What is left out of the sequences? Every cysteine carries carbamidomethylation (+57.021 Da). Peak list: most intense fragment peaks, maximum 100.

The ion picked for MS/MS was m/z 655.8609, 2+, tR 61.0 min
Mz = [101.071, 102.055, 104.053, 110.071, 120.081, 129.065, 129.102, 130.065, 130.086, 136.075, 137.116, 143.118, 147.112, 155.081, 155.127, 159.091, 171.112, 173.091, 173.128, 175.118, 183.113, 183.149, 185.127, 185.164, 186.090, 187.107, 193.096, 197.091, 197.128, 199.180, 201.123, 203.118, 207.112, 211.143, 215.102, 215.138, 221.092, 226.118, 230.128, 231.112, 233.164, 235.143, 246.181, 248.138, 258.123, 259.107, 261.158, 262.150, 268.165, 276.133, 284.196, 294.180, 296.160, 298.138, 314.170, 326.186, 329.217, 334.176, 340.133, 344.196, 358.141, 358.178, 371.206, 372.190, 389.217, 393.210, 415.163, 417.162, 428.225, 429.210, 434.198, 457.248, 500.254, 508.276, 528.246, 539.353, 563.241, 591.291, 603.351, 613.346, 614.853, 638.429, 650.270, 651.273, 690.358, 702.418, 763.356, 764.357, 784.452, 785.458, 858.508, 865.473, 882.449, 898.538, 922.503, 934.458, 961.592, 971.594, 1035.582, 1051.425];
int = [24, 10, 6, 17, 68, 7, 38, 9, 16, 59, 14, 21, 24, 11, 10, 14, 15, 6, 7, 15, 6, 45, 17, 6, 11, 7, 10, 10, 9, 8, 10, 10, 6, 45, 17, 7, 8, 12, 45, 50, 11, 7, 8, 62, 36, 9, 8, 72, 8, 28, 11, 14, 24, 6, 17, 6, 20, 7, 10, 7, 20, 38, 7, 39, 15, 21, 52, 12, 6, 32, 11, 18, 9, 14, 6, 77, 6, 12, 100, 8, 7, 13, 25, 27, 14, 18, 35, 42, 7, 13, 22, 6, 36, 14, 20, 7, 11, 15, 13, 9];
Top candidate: QFLGYVPIM(+15.99)VK [99%]
Modifications: oxidation on M9
Chemical formula: C63H99N13O15S
Theoretical neutral mass: 1309.7104 Da
Precursor error: -2.4 ppm
Bond coverage: 8 of 10
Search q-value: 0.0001
Protein: DNA-directed RNA polymerase I subunit RPA2 (POLR1B, Q9H9Y6)
Residues: 132-142
Neutral mass: 1309.707 Da
Order taken from the database: Q1-F2, P7-I8
Fragment ions: y5+ (603.351); y5-CH4SO+ (539.353); imm F (120.081); a2+ (248.138); imm Y (136.075); b3-NH3+ (372.190); y1-H2O+ (129.102); int. PIM(+15.99) (358.178); b2-H2O+ (258.123); b4-NH3+ (429.210); b2+ (276.133); y1+ (147.112); a1+ (101.071); y8-CH4SO+ (858.508); y3+ (393.210); y8+ (922.503); y3-CH4SO+ (329.217); int. VPIM(+15.99) (457.248); y6+ (702.418); y1-NH3+ (130.086); y9-CH4SO+ (971.594); b3+ (389.217); b6-H2O+ (690.358); y9+ (1035.582); b5-H2O+ (591.291); b2-NH3+ (259.107); y2+ (246.181); int. LGY (334.176); b3-H2O+ (371.206); imm M (104.053); b4-H2O+ (428.225); y7+ (865.473)

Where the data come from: Source species: Homo sapiens. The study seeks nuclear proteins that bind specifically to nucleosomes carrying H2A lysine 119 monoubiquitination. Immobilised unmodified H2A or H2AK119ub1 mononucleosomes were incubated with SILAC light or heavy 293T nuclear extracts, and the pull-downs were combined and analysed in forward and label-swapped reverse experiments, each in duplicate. Sample details: strain: HEK293T; material: nuclear extract pull-down; extract: mononucleosome pull-down, in-gel digest; bait: H2AK119ub1 mononucleosome and unmodified H2A mononucleosome mixed. The protease used was trypsin. Peptides were fragmented with HCD and the spectra were recorded on Q Exactive.